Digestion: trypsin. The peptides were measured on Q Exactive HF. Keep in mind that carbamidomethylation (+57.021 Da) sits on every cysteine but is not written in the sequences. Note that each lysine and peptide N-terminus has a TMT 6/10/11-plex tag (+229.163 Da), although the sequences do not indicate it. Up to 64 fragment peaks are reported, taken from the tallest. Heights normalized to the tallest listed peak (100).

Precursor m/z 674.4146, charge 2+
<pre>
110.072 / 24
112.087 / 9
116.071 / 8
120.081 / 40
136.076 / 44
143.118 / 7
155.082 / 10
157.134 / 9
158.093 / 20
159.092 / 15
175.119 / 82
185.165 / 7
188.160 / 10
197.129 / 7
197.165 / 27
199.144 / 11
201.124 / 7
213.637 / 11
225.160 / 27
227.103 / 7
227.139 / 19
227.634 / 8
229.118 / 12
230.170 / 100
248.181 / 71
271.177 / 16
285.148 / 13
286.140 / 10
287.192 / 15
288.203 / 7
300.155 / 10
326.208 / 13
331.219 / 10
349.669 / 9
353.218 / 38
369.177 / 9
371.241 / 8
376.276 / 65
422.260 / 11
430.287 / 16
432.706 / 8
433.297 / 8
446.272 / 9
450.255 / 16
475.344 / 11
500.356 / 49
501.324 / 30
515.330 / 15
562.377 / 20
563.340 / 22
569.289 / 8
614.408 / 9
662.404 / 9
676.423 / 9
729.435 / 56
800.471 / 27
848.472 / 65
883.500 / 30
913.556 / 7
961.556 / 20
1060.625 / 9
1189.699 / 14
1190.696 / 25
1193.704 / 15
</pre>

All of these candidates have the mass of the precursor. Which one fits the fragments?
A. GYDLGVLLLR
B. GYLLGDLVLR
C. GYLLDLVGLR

The peptide is GYLLGDLVLR (B). b and y ions that find a matching peak: 5 for A, 10 for B and 7 for C.

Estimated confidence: 99%
Peak labels:
tag ion 230.170
y1 175.119
b6 848.472
y4 500.356
immonium Y 136.076
b3 563.340
b7 961.556
y1-NH3 158.093
b2 450.255
y2-NH3 271.177
b1 287.192
a2 422.260
int(LGD) 286.140
b4 676.423
immonium R-NH3 112.087
b8 1060.625
y2 288.203